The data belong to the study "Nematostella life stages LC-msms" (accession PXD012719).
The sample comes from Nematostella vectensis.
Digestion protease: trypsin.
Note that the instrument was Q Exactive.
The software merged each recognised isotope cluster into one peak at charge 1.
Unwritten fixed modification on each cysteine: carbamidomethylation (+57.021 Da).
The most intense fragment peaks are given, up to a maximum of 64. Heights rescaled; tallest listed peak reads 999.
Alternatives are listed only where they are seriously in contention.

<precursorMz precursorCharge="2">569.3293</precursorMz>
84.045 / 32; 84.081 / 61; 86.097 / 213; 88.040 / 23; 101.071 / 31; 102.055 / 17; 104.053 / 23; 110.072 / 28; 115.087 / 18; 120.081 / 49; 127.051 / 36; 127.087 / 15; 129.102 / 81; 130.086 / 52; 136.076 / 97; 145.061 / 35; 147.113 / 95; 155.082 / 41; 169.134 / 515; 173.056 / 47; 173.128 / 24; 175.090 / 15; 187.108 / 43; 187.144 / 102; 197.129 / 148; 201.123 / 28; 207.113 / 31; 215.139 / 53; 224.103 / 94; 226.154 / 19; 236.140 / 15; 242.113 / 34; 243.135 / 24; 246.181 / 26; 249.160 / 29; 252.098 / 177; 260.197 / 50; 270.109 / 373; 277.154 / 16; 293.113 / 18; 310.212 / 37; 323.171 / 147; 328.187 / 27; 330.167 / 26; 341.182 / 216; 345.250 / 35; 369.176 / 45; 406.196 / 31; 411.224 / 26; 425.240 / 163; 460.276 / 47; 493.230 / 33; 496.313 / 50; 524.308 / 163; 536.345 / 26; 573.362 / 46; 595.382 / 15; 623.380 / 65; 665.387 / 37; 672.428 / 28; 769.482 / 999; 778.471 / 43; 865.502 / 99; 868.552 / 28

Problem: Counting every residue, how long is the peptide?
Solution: 11 residues.

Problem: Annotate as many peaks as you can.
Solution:
- y1, 147.113
- y2, 246.181
- y3, 345.250
- y4, 460.276
- y5, 573.362
- y6, 672.428
- y7, 769.482
- y8, 868.552
- b2, 173.056
- b3, 270.109
- b4, 369.176
- y1-18, 129.102
- y1-17, 130.086
- b3-18, 252.098
- a1, 88.040
- a2, 145.061
- a3, 242.113
- a4, 341.182
- int GP-28, 127.087
- int GP, 155.082
- int PV-28, 169.134
- int PV, 197.129
- int PVI, 310.212
- int VID, 328.187
- int PVID, 425.240
- int PVIDV, 524.308
- int PVIDVV, 623.380
- Imm-K-17, 84.081
- Imm-L/I, 86.097

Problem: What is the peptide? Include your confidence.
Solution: DGPVPVIDVVK 99%

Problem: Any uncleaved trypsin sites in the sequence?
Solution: Missed sites: 0.

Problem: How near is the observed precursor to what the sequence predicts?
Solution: theoretical_mz=569.3293; error=-0.1 ppm.